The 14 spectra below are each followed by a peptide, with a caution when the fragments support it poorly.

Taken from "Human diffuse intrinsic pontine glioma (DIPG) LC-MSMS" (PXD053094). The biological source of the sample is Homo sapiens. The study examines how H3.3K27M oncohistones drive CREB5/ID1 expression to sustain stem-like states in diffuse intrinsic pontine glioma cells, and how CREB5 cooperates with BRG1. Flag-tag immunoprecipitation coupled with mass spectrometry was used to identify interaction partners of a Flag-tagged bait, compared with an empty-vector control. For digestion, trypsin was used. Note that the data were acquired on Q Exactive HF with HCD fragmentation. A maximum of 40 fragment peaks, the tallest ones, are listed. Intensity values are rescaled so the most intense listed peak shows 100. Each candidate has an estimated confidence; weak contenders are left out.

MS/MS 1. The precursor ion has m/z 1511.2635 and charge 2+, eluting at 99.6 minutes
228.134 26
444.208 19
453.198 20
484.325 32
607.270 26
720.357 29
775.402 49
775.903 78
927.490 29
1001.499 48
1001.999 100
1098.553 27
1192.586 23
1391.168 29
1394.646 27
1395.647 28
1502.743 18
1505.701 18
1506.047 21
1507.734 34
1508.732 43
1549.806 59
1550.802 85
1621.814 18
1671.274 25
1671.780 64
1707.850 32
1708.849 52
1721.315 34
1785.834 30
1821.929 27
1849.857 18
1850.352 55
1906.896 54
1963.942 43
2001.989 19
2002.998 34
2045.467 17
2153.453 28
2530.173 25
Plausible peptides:
* LKPEC[Propionamide]STEELLSILSDAEEYTDLPVR | 60%
Observed mass: 3020.512 Da
Fragment ions:
  484.325 y4
  1192.586 y10
  1394.646 y12
  1507.734 y13
  1707.850 y15
  1502.743 parent-NH3++
  1395.647 y12 isotope
  1508.732 y13 isotope
  1708.849 y15 isotope

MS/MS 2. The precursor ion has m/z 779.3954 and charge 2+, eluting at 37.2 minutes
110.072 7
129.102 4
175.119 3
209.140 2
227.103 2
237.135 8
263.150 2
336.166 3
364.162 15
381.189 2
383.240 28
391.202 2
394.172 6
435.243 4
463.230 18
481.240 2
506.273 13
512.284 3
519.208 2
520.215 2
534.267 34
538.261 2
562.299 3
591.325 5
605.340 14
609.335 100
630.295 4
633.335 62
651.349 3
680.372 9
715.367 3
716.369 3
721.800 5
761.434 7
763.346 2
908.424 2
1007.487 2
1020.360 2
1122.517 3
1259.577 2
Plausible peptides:
* LGKHDVTC[Propionamide]TVSGGGR | 90%
Chemical formula: C63H108N22O22S
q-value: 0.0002
Observed mass: 1556.776 Da
Fragment ions:
  175.119 y1
  633.335 y7
  908.424 y9
  1007.487 y10
  1122.517 y11
  1259.577 y12
  630.295 y12++
  463.230 b8++
  534.267 b5-NH3
  381.189 KHD internal
  110.072 immonium H

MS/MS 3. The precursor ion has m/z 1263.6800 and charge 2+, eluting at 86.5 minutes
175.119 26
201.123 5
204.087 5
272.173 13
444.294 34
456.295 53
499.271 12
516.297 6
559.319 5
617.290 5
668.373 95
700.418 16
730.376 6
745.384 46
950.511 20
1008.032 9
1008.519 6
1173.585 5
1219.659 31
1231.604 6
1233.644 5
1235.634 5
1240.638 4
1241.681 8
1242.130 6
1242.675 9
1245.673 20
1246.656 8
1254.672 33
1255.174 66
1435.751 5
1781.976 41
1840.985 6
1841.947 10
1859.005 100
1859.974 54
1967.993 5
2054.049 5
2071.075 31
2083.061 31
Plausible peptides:
* VILGEDREATGVLLSIDGEDGIVR | 90%
Chemical formula: C108H184N30O39
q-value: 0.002
Observed mass: 2525.345 Da
Fragment ions:
  175.119 y1
  444.294 y4
  559.319 y5
  745.384 y7
  950.511 y18++
  1008.032 y19++
  1240.638 b12
  1781.976 b17
  2083.061 b20
  668.373 b13-H2O++
  1254.672 parent-H2O++
  1255.174 parent-NH3++
  201.123 LS internal

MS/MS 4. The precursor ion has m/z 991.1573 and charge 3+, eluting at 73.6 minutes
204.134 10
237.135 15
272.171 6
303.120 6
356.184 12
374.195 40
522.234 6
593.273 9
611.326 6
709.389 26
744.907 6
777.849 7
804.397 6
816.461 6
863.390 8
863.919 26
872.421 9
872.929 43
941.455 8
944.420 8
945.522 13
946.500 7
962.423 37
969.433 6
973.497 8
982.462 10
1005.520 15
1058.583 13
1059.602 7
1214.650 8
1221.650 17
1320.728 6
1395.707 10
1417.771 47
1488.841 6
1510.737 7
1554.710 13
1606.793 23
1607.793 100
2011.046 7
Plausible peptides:
* C[Propionamide]TTDENKVPYFNAPVYLENKEQIGK | 90%
Chemical formula: C132H203N33O43S
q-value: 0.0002
Observed mass: 2970.450 Da
Fragment ions:
  204.134 y2
  816.461 y7
  1058.583 y9
  1221.650 y10
  611.326 y10++
  1320.728 y11
  1417.771 y12
  709.389 y12++
  744.907 y13++
  1005.520 y17++
  962.423 b8
  777.849 b13++
  944.420 b8-H2O
  522.234 PYFN internal
  593.273 PYFNA internal

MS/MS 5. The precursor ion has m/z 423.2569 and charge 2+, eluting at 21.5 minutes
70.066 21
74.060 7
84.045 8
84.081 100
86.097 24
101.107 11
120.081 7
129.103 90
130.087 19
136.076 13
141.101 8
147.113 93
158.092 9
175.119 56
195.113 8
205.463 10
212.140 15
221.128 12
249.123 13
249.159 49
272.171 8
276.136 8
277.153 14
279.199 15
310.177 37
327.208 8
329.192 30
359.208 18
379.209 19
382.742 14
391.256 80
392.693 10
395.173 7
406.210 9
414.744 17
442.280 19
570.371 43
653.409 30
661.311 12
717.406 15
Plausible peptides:
* KM[Oxidation]KLPGR | 98%
Chemical formula: C36H68N12O9S
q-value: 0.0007
Observed mass: 844.499 Da
Fragment ions:
  175.119 y1
  329.192 y3
  442.280 y4
  570.371 y5
  717.406 y6
  359.208 y6++
  276.136 b2
  158.092 y1-NH3
  653.409 y6-CH4SO
  327.208 y6-CH4SO++
  212.140 b2-CH4SO
  101.107 a1
  391.256 parent-CH4SO++
  414.744 parent-NH3++
  70.066 immonium P
  84.081 immonium K-NH3
  86.097 immonium L/I

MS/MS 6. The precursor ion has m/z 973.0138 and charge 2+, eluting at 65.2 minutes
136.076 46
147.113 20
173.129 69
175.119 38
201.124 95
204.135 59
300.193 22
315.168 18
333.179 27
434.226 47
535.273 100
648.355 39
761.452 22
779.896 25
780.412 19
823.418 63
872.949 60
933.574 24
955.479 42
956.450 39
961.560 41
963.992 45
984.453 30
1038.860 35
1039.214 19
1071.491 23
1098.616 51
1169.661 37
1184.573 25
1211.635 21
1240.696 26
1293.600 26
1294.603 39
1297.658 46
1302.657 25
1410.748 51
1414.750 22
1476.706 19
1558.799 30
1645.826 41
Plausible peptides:
* TVVSGSC[Propionamide]AAHSLLITTEGK | 99%
Chemical formula: C82H141N23O29S
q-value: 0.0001
Observed mass: 1944.013 Da
Fragment ions:
  147.113 y1
  204.135 y2
  333.179 y3
  434.226 y4
  535.273 y5
  648.355 y6
  761.452 y7
  961.560 y9
  1098.616 y10
  1169.661 y11
  1240.696 y12
  1414.750 y13
  1558.799 y15
  779.896 y15++
  1645.826 y16
  823.418 y16++
  872.949 y17++
  201.124 b2
  300.193 b3
  984.453 b10
  1071.491 b11
  1184.573 b12
  1297.658 b13
  1410.748 b14
  315.168 y3-H2O
  173.129 a2
  963.992 parent-H2O++

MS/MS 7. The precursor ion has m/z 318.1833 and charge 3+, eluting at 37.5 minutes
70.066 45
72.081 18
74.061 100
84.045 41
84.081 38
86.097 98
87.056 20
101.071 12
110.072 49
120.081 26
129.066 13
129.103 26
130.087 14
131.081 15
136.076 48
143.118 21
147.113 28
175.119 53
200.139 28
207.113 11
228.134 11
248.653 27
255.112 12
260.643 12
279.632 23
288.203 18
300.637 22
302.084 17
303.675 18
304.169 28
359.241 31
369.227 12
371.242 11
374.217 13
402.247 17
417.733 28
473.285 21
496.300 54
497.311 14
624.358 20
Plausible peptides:
* TNLQHAIR | 99%
Chemical formula: C40H69N15O12
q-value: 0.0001
Observed mass: 951.528 Da
Fragment ions:
  175.119 y1
  288.203 y2
  359.241 y3
  496.300 y4
  248.653 y4++
  624.358 y5
  369.227 y6++
  304.169 y5-NH3++
  417.733 y7-NH3++
  74.061 a1
  200.139 NL-CO internal
  228.134 NL internal
  84.045 immonium Q-NH3
  86.097 immonium L/I
  87.056 immonium N
  101.071 immonium Q
  110.072 immonium H

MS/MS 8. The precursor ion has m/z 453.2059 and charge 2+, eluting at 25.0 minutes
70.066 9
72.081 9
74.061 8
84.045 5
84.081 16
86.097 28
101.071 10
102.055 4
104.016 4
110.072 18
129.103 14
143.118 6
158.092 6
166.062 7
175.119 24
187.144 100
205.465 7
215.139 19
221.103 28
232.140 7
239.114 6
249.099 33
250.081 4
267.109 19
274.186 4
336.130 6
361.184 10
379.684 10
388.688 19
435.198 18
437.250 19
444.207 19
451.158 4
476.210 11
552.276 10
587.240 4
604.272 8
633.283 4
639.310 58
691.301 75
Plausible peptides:
* EHSDYVR | 90%
Chemical formula: C38H56N12O14
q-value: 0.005
Observed mass: 904.397 Da
Fragment ions:
  175.119 y1
  274.186 y2
  437.250 y3
  552.276 y4
  639.310 y5
  388.688 y6++
  267.109 b2
  158.092 y1-NH3
  379.684 y6-H2O++
  249.099 b2-H2O
  336.130 b3-H2O
  451.158 b4-H2O
  102.055 a1
  239.114 a2
  444.207 parent-H2O++
  72.081 immonium V
  84.045 immonium E-H2O
  110.072 immonium H

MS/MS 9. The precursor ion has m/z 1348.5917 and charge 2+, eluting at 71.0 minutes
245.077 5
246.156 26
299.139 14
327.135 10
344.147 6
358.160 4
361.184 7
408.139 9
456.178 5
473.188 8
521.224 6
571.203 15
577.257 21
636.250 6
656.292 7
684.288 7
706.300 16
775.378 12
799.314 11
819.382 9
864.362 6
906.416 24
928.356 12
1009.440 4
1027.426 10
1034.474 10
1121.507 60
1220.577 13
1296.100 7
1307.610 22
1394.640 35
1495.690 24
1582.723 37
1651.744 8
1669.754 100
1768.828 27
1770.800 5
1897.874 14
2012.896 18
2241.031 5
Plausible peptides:
* YYEDLDEVSSTSSVSQSLESEDAR | 99%
Chemical formula: C111H170N28O50
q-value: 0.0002
Observed mass: 2695.169 Da
Fragment ions:
  246.156 y2
  361.184 y3
  577.257 y5
  706.300 y6
  819.382 y7
  906.416 y8
  1034.474 y9
  1121.507 y10
  1220.577 y11
  1307.610 y12
  1394.640 y13
  1495.690 y14
  1582.723 y15
  1669.754 y16
  1768.828 y17
  1897.874 y18
  2012.896 y19
  327.135 b2
  456.178 b3
  571.203 b4
  684.288 b5
  799.314 b6
  928.356 b7
  1027.426 b8
  1651.744 y16-H2O
  299.139 a2
  656.292 a5
  245.077 ED internal
  344.147 DLD internal
  358.160 EDL internal
  408.139 YED internal
  473.188 EDLD internal
  521.224 YEDL internal

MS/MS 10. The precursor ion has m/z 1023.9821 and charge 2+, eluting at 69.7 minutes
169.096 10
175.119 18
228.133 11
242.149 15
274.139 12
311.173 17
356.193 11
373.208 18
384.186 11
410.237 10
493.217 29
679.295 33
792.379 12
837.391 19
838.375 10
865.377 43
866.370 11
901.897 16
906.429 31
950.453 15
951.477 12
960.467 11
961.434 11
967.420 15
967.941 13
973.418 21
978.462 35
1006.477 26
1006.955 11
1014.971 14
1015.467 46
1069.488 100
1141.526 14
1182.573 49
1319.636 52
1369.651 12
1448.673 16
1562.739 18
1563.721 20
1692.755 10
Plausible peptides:
* LNQENEHIYNLWC[Propionamide]SGR | 99%
Chemical formula: C88H131N27O28S
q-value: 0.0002
Observed mass: 2045.950 Da
Fragment ions:
  175.119 y1
  493.217 y4
  679.295 y5
  792.379 y6
  906.429 y7
  1069.488 y8
  1182.573 y9
  1319.636 y10
  1448.673 y11
  1562.739 y12
  967.420 y15++
  228.133 b2
  356.193 b3
  865.377 b7
  978.462 b8
  1141.526 b9
  837.391 y13-H2O++
  901.897 y14-NH3++
  960.467 b8-H2O
  961.434 b8-NH3
  1014.971 parent-H2O++
  1015.467 parent-NH3++

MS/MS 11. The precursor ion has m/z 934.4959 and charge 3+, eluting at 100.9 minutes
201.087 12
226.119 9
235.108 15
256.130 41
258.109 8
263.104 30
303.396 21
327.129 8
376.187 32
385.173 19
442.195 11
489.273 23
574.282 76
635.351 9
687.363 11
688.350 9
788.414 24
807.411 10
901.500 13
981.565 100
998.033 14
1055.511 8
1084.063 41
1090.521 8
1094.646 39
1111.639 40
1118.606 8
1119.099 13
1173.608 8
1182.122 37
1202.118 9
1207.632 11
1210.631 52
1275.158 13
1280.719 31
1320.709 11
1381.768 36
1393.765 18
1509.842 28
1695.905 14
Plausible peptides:
* DFILISEFSEQVGPQPLLTIPNDTK | 90%
Chemical formula: C128H201N29O41
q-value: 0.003
Observed mass: 2800.466 Da
Fragment ions:
  574.282 y5
  687.363 y6
  788.414 y7
  901.500 y8
  1111.639 y10
  1393.765 y13
  263.104 b2
  376.187 b3
  489.273 b4
  235.108 a2
  327.129 PND internal

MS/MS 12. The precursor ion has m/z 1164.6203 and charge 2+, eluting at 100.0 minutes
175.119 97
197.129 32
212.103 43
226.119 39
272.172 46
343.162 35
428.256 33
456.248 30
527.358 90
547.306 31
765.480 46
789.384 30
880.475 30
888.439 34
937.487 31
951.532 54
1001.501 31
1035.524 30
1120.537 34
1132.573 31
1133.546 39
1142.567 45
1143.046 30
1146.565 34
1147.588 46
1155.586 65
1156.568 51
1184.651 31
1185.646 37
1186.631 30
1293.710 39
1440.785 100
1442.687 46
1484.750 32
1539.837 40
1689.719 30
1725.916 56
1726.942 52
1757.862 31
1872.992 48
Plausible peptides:
* IGEGVFGEVFQTIADHTPVAIK | 90%
Chemical formula: C107H166N26O32
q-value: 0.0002
Observed mass: 2327.226 Da
Fragment ions:
  527.358 y5
  880.475 y8
  951.532 y9
  1293.710 y12
  1440.785 y13
  1539.837 y14
  1725.916 y16
  1872.992 y17
  456.248 b5
  789.384 b8
  888.439 b9
  1035.524 b10
  1146.565 b11-NH3
  343.162 GEGV internal

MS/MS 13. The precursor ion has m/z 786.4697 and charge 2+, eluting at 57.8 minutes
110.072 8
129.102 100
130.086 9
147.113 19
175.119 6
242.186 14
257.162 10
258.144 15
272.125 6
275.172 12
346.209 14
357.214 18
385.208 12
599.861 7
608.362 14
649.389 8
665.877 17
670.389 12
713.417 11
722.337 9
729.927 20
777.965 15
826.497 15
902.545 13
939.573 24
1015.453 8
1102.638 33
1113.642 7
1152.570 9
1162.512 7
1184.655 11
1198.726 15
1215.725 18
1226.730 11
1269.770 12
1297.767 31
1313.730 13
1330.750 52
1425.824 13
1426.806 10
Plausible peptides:
* LKDLYIRPNIAQK | 99%
Chemical formula: C72H122N20O19
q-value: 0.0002
Observed mass: 1570.925 Da
Fragment ions:
  147.113 y1
  275.172 y2
  346.209 y3
  670.389 y6
  826.497 y7
  939.573 y8
  1102.638 y9
  1215.725 y10
  608.362 y10++
  1330.750 y11
  665.877 y11++
  729.927 y12++
  242.186 b2
  357.214 b3
  902.545 b7
  1113.642 b9
  1226.730 b10
  1297.767 b11
  649.389 b11++
  1425.824 b12
  713.417 b12++
  129.102 y1-H2O
  130.086 y1-NH3
  257.162 y2-H2O
  258.144 y2-NH3
  1313.730 y11-NH3
  1198.726 a10
  1269.770 a11

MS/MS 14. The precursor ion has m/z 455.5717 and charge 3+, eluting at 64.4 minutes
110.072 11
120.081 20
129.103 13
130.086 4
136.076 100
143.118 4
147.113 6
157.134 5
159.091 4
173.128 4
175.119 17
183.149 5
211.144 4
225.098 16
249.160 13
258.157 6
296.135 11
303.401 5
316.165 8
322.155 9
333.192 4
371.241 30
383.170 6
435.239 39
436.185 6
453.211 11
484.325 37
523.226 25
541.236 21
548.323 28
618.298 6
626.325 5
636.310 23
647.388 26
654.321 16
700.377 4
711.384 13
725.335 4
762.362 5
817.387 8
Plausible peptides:
* SHASASLYLLM[Oxidation]R | 99%
Chemical formula: C59H97N17O18S
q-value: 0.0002
Observed mass: 1363.693 Da
Fragment ions:
  175.119 y1
  322.155 y2
  435.239 y3
  548.323 y4
  711.384 y5
  225.098 b2
  296.135 b3
  383.170 b4
  541.236 b6
  654.321 b7
  817.387 b8
  258.157 y2-CH4SO
  371.241 y3-CH4SO
  484.325 y4-CH4SO
  647.388 y5-CH4SO
  523.226 b6-H2O
  636.310 b7-H2O
  626.325 a7
  110.072 immonium H
  136.076 immonium Y